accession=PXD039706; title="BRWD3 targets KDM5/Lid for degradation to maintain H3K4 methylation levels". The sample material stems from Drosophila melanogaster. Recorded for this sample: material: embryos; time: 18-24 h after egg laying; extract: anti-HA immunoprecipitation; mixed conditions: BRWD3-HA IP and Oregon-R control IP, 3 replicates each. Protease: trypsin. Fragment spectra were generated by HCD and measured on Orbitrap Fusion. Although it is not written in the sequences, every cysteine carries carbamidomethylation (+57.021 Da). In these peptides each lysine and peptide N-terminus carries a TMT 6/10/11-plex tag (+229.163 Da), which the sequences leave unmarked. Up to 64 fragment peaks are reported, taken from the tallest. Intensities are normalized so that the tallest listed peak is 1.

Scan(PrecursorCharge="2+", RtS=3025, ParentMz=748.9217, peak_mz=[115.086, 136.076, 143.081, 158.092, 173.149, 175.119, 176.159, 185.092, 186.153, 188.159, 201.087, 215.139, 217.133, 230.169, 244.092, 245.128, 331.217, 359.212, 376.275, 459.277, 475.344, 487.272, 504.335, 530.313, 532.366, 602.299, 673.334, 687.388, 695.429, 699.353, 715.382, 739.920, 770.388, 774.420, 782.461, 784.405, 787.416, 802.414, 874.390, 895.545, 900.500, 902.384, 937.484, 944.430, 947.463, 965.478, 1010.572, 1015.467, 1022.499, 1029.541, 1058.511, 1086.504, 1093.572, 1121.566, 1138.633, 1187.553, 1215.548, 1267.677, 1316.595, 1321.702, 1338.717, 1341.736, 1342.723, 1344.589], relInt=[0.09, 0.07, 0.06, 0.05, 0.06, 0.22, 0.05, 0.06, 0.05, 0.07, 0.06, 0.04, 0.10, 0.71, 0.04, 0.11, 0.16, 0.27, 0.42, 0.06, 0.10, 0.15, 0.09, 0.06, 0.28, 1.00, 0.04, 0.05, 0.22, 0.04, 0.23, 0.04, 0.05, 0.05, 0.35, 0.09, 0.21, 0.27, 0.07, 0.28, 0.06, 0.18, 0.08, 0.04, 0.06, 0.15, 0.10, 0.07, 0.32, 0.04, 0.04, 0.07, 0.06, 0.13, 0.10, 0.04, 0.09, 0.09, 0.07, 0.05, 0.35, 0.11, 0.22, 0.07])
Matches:
1. EQDISYGVK - 99%
PTMs: only the fixed ones
Chemical formula: C61[13C]8H111N13[15N]2O21
Share of listed intensity explained: 65%
Cleavages seen: 8 of 8
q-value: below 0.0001
Protein match: Protein Obscurin (Obsc, A8DYP0)
Position in protein: 2978-2986
Species: Drosophila melanogaster
Stretches of unproven order: none
Peaks accounted for:
ion	m/z
Y immonium	136.08
intact tag	230.17
int QD	244.09
a1	331.22
b1	359.21
y1	376.28
a2	459.28
y2	475.34
b2	487.27
y3	532.37
b3	602.30
a4	687.39
y4	695.43
b4	715.38
parent-H2O²⁺	739.92
a5	774.42
y5	782.46
b5-H2O	784.41
b5	802.41
y6	895.55
a6	937.48
b6-H2O	947.46
b6	965.48
y7	1010.57
b7	1022.50
a8	1093.57
b8	1121.57
y8	1138.63